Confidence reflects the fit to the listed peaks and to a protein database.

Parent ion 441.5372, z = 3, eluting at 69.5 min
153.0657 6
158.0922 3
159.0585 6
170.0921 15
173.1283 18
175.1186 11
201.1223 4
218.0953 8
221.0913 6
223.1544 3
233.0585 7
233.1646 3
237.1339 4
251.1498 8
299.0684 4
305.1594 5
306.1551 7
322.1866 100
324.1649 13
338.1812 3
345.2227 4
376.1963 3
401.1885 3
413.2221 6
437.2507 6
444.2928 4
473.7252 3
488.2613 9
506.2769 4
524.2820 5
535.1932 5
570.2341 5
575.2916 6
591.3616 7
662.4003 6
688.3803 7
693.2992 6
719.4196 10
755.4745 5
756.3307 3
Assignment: none found
Precursor neutral mass: 1321.590 Da

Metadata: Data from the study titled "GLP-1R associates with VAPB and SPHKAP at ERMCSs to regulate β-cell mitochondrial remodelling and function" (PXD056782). Sample origin: Rattus norvegicus. For digestion, trypsin was used. Instrument and fragmentation method: Q Exactive, HCD.